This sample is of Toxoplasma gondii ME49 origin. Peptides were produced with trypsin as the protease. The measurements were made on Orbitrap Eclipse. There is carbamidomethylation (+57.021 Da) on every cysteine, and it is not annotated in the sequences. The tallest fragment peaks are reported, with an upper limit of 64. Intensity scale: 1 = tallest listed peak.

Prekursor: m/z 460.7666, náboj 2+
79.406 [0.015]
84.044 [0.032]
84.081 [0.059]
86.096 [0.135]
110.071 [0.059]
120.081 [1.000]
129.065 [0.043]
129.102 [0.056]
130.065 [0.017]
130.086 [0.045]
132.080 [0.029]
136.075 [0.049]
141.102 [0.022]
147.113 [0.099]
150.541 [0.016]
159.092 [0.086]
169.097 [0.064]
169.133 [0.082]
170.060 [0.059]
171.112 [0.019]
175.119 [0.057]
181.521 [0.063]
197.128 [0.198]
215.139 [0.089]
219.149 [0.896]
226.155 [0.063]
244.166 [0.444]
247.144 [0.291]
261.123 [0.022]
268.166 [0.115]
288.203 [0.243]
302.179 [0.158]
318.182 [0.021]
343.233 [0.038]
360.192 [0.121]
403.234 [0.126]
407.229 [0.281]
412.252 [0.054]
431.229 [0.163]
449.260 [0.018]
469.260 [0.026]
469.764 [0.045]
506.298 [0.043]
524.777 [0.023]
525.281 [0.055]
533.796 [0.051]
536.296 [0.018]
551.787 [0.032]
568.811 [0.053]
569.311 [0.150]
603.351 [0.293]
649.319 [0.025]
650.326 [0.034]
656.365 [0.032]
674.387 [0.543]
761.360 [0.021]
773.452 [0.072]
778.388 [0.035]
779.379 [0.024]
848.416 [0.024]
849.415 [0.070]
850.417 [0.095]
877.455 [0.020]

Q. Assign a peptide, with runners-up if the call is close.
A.
  FVAPVYPK [99%]

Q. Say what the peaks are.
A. 84.081 [imm K-NH3]; 120.081 [imm F]; 129.102 [y1-H2O+]; 130.086 [y1-NH3+]; 136.075 [imm Y]; 141.102 [internal-AP-CO]; 147.113 [y1+]; 169.097 [internal-AP]; 169.133 [internal-PV-CO]; 171.112 [internal-VA]; 197.128 [internal-PV]; 219.149 [a2+]; 226.155 [y2-H2O+]; 244.166 [y2+]; 247.144 [b2+]; 261.123 [internal-YP]; 268.166 [internal-VAP]; 302.179 [y5++]; 318.182 [b3+]; 360.192 [internal-PVY]; 407.229 [y3+]; 431.229 [internal-APVY]; 506.298 [y4+]; 603.351 [y5+]; 674.387 [y6+]; 773.452 [y7+]